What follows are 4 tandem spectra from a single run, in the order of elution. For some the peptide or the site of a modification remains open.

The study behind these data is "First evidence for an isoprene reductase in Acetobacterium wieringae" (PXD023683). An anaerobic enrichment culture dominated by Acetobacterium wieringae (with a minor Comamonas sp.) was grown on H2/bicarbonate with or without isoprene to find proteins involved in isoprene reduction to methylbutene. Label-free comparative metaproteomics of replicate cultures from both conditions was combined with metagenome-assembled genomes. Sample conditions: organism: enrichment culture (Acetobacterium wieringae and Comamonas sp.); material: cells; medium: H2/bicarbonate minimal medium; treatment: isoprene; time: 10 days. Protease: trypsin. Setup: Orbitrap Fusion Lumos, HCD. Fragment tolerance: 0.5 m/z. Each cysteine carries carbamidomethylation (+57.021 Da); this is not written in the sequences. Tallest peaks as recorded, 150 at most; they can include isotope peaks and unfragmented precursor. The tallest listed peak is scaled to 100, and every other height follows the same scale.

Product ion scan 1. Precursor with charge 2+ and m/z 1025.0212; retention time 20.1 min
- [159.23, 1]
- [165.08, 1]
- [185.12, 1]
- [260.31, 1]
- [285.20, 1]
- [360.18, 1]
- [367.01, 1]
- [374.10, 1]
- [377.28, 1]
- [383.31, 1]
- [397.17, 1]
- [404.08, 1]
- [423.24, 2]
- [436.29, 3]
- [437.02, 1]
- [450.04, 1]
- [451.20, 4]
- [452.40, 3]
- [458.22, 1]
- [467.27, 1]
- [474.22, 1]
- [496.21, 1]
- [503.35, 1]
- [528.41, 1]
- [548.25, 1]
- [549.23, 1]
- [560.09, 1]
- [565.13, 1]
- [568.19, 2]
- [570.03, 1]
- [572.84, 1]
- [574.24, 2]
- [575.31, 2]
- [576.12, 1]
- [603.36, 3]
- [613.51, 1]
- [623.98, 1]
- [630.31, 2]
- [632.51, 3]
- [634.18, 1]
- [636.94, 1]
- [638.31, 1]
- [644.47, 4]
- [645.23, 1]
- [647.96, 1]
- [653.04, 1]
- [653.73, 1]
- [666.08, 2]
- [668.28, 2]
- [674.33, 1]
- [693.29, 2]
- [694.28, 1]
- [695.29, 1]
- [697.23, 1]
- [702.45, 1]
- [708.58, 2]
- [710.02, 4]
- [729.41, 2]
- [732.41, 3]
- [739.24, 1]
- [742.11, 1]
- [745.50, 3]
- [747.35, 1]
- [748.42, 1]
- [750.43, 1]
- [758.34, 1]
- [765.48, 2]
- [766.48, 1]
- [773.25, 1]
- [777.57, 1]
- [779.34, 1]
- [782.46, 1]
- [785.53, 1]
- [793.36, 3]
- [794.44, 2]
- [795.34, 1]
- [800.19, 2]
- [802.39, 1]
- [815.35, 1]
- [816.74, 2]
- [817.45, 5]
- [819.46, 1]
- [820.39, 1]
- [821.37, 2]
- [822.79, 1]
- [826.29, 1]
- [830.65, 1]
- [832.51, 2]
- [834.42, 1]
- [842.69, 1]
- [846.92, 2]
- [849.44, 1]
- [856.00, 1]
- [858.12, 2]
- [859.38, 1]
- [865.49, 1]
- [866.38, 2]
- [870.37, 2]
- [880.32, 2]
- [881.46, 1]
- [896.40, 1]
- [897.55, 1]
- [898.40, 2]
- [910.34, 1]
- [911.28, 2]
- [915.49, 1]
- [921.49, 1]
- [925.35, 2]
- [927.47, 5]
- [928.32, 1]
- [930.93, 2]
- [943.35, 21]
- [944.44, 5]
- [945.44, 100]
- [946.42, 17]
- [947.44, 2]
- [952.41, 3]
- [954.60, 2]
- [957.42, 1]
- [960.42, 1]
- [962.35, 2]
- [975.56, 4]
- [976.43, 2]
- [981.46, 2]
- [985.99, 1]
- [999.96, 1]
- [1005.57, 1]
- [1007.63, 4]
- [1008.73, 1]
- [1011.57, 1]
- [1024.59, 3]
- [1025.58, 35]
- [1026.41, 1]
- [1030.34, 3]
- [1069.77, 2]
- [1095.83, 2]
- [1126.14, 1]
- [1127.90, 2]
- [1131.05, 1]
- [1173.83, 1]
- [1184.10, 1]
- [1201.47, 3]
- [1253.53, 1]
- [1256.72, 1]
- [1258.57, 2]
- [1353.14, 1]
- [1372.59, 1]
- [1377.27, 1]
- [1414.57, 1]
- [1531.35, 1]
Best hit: not identified

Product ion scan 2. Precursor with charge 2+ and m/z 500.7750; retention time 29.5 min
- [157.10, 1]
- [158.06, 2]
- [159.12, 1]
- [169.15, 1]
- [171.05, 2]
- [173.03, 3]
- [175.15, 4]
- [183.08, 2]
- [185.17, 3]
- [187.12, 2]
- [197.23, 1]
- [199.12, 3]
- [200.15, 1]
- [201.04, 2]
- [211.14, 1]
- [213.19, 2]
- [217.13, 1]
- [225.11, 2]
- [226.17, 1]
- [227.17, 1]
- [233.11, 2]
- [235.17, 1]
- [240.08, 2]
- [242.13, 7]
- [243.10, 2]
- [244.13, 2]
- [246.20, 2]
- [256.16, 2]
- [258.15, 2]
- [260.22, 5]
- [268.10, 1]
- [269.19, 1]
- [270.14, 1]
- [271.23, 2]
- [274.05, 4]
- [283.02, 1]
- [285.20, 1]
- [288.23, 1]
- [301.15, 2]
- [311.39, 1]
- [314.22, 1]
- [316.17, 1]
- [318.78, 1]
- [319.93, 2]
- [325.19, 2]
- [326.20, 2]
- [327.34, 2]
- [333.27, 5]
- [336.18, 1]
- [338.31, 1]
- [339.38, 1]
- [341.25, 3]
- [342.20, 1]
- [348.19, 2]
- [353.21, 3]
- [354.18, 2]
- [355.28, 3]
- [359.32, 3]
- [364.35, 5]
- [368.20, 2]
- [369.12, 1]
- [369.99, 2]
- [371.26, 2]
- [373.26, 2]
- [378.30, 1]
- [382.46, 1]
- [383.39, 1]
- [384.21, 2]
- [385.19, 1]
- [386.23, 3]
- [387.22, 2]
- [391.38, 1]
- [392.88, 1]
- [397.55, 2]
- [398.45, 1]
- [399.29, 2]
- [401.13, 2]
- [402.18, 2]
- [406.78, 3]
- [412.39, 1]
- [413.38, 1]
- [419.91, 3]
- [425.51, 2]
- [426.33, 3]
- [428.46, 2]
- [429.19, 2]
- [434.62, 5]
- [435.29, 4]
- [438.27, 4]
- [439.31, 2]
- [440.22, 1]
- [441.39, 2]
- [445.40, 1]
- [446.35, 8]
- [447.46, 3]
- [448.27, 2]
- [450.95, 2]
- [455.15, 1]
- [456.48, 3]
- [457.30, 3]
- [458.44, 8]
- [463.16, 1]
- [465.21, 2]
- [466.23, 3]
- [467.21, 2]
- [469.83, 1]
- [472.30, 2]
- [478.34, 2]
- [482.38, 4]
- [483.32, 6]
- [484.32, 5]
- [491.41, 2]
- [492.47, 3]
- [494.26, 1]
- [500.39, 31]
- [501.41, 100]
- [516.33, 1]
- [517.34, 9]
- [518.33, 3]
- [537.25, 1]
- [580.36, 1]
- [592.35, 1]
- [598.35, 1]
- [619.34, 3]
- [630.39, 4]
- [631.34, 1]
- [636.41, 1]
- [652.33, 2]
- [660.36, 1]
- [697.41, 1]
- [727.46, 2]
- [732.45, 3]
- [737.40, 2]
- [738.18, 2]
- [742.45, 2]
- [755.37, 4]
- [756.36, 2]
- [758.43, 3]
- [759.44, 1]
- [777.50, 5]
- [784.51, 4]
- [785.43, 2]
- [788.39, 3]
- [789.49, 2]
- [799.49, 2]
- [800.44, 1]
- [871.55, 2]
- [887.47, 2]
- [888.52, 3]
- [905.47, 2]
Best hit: ESGPLALSAR
Est. probability: 0.99
Monoisotopic mass: 999.5349 Da; Bond coverage: 9 of 9; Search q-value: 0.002; Residues the ladder does not order: none
Peak identities: y5 = 517.34 | y4 = 446.35 | y7++ = 364.35 | y3 = 333.27 | y8 = 784.51 | b8 = 755.37 | y1 = 175.15 | b3 = 274.05 | y6 = 630.39 | y5 M+1 = 518.33 | b2-H2O = 199.12 | b5-H2O = 466.23 | b4-H2O = 353.21 | b4 = 371.26 | y8 M+1 = 785.43 | y2 = 246.20 | y9 = 871.55 | y7 = 727.46 | b3-H2O = 256.16 | b8 M+1 = 756.36 | b8-H2O = 737.40 | y6 M+1 = 631.34 | b2 = 217.13 | b6-H2O = 537.25 | y1-H2O = 157.10

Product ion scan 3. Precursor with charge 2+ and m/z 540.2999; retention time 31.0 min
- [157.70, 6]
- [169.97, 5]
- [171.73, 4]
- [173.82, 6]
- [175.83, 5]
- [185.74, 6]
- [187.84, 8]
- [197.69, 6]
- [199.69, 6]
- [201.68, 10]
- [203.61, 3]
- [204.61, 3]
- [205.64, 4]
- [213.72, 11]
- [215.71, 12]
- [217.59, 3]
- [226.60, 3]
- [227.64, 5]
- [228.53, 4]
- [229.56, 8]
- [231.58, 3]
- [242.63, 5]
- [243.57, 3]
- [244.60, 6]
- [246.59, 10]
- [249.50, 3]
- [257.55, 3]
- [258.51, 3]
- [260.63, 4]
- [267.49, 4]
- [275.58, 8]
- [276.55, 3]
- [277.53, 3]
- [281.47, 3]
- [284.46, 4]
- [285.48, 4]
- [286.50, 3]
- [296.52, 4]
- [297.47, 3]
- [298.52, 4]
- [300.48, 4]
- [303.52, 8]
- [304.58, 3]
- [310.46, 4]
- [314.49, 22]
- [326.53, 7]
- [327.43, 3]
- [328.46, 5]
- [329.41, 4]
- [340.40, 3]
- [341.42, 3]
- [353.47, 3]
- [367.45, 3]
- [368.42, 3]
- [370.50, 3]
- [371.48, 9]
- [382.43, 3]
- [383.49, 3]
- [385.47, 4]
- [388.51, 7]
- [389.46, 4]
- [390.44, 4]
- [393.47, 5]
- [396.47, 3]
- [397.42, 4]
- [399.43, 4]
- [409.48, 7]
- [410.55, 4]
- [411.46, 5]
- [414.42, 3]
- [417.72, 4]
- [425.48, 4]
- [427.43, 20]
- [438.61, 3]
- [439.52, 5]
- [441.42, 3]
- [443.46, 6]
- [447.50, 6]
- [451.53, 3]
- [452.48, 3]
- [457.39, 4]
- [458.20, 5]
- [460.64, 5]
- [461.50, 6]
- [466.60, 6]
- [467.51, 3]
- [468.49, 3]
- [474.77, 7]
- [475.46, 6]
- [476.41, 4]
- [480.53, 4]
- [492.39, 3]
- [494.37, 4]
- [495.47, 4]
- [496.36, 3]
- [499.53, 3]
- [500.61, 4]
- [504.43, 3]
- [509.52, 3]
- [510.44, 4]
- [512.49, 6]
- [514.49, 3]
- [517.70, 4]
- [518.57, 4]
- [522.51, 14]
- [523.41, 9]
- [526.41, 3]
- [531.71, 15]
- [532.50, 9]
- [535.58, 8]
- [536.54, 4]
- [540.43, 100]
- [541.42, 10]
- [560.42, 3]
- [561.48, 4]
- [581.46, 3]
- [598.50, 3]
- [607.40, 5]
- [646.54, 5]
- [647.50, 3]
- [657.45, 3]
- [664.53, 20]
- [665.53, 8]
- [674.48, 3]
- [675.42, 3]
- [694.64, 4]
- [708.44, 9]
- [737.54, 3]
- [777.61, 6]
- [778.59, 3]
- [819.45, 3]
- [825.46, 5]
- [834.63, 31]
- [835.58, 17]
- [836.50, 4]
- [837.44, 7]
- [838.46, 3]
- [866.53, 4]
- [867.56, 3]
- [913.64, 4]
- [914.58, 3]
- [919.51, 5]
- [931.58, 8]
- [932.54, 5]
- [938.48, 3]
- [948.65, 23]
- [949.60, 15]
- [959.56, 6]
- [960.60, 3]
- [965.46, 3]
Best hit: MNGIEFLKK
Est. probability: 0.80
Peak identities: y7 = 834.63 | y8 = 948.65 | y5 = 664.53 | y7 M+1 = 835.58 | p-H2O++ = 531.71 | y8 M+1 = 949.60 | y4 = 535.58 | y5 M+1 = 665.53 | y3 = 388.51 | y6 = 777.61 | y4 M+1 = 536.54 | y6 M+1 = 778.59

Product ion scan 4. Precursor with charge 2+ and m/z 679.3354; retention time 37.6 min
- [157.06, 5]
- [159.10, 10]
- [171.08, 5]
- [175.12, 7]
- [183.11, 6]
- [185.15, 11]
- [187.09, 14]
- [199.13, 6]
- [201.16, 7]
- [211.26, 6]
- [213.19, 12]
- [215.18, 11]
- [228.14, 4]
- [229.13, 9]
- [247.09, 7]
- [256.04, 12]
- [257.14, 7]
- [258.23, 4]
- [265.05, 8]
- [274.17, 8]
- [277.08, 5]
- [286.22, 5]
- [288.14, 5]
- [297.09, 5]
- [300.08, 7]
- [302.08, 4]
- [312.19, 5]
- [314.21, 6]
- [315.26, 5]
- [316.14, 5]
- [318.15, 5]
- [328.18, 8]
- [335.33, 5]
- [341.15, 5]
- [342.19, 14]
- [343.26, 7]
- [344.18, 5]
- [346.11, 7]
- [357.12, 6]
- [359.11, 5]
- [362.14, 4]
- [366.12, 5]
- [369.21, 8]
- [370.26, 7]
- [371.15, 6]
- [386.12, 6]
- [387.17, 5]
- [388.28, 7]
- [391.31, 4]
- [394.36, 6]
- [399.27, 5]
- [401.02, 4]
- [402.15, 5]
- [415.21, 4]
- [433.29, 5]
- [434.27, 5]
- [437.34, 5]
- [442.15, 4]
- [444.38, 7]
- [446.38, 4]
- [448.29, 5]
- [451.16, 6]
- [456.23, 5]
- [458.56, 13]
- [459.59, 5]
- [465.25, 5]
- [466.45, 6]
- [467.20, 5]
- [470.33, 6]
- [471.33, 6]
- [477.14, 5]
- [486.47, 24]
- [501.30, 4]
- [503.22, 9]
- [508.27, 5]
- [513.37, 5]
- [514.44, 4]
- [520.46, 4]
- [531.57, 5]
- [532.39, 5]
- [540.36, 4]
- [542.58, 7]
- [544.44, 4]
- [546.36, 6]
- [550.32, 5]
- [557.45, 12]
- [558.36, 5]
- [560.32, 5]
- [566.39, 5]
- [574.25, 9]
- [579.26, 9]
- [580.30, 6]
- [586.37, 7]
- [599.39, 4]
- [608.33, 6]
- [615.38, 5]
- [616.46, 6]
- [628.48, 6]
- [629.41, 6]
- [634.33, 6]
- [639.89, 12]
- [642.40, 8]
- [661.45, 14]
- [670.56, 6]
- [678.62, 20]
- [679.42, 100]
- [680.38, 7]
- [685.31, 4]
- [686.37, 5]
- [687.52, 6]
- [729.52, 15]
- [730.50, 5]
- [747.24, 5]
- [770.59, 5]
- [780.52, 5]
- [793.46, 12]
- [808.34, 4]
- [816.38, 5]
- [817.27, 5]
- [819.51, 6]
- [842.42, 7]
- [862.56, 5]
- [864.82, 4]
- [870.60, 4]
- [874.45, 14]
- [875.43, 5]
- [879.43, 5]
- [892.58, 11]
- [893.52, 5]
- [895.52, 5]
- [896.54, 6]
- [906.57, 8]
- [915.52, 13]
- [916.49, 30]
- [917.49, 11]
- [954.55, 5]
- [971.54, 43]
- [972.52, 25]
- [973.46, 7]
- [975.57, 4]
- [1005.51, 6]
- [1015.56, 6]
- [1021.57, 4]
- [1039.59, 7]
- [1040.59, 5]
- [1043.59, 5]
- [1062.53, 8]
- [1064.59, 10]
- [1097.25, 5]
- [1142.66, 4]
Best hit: WSLPGGWADVNR
Est. probability: 0.99
Monoisotopic mass: 1356.6575 Da; Bond coverage: 8 of 11; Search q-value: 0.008; Residues the ladder does not order: W1-S2, G6-W7, V10-N11
Peak identities: y9 = 971.54 | y9 M+1 = 972.52 | y9++ = 486.47 | y8 = 874.45 | b2-H2O = 256.04 | y5 = 574.25 | y4 = 503.22 | b3-H2O = 369.21 | b2 = 274.17 | y1 = 175.12 | y3 = 388.28 | p-H2O++ = 670.56 | y7 = 817.27 | y8 M+1 = 875.43